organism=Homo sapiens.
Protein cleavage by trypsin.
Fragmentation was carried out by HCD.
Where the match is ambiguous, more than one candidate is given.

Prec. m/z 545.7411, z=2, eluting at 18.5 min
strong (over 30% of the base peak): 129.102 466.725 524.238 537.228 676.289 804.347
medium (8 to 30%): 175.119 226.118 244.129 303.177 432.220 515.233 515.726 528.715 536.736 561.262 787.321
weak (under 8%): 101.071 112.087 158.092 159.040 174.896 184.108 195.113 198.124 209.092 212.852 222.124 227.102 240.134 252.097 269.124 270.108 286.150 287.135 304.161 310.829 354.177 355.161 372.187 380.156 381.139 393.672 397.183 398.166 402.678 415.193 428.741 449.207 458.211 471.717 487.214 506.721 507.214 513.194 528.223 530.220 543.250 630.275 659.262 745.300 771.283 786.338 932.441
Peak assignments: immonium Q (101.07); immonium R-NH3 (112.09); y1-NH3 (158.09); b1 (159.04); y1 (175.12); b2-H2O (269.12); b2-NH3 (270.11); y2-NH3 (286.15); b2 (287.14); y2 (303.18); internal-KQD (372.19); y6-H2O^2 (393.67); b3-H2O (397.18); b3-NH3 (398.17); y6^2 (402.68); b3 (415.19); y3 (432.22); y7-NH3^2 (458.21); y7^2 (466.73); b4-NH3 (513.19); b4 (530.22); precursor-H2O^2 (536.74); precursor-NH3^2 (537.23); y4-H2O (543.25); y4 (561.26); b5 (659.26); y5 (676.29); b6-NH3 (771.28); y6-H2O (786.34); y6-NH3 (787.32); y6 (804.35); y7 (932.44)
ID: [Carbamyl]-DKQDEEQR
Reliability: 99%
Mass error: -0.9 ppm
Source protein: Calreticulin (CALR, P27797)
Protein positions: 359-366
Precursor neutral mass: 1089.468 Da
Residues the ladder does not order: none